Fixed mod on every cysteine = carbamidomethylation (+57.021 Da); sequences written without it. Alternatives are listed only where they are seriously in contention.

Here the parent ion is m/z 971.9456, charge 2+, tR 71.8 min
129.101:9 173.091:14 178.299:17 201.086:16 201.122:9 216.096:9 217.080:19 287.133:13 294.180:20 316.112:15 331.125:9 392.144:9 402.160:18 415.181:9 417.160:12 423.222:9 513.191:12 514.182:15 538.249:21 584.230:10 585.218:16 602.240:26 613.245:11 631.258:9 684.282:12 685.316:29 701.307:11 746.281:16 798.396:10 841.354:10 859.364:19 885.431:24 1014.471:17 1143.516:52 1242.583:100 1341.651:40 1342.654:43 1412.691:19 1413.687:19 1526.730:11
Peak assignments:
ion	m/z
y1-H2O	129.101
a2	173.091
b2	201.086
int. SL	201.122
int. TN	216.096
int. DT	217.080
int. TNA	287.133
y2	294.180
b3	316.112
int. DTN	331.125
int. FDE	392.144
int. DTNA	402.160
b4	417.160
y3	423.222
b5-H2O	513.191
y4	538.249
b6-H2O	584.230
b6	602.240
b7-NH3	684.282
y5	685.316
b7	701.307
y6	798.396
y7	885.431
y8	1014.471
y9	1143.516
y10	1242.583
y11	1341.651
y11 isotope	1342.654
y12	1412.691
y12 isotope	1413.687
y13	1526.730
Best hit: AEDTNAVVEESLFDEFK
Probability correct: 0.99
Runners-up: n/a
Theoretical neutral mass: 1941.8844 Da
Precursor mass error: -4.0 ppm
Share of listed intensity explained: 84%
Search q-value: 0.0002
Stretches of unproven order: A1-E2, F16-K17

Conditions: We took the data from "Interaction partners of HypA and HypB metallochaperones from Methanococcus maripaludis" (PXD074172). The specimen is from Methanococcus maripaludis. Experimental condition: material: Strep-Tactin affinity-purified protein complexes. Digestion of the proteins employed trypsin. Instrument: Orbitrap Fusion Lumos.